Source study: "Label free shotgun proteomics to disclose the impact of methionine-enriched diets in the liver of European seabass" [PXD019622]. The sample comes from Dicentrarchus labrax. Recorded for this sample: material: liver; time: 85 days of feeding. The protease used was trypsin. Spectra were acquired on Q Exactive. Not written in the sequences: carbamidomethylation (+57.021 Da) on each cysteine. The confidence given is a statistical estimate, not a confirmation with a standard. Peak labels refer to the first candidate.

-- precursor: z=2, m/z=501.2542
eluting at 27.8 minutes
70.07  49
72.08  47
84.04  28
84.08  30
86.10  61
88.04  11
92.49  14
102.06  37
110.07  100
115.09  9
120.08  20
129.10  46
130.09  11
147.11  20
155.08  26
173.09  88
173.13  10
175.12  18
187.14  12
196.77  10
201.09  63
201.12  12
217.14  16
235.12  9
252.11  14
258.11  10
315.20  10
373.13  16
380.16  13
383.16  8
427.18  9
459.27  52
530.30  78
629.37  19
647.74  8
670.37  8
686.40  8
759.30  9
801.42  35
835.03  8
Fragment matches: 175.12 (y1+); 459.27 (y4+); 530.30 (y5+); 629.37 (y6+); 801.42 (y8+); 201.09 (b2+); 258.11 (b3+); 373.13 (b4+); 173.09 (a2+); 72.08 (imm(V)); 84.04 (imm(E-H2O)); 86.10 (imm(L/I)); 88.04 (imm(D)); 102.06 (imm(E))
Best candidate: AEGDVAGLNR (0.99)
Molecular formula: C40H68N14O16 | Monoisotopic mass: 1000.4938 Da | Matched intensity: 54% | Bond coverage: 6 of 9 | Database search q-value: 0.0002 | From protein: Tropomyosin alpha-1 chain (tpm4a, A0A8C4DGC8) | Organism: Dicentrarchus labrax | Residues whose order the peaks leave open: A1-E2, G7-N9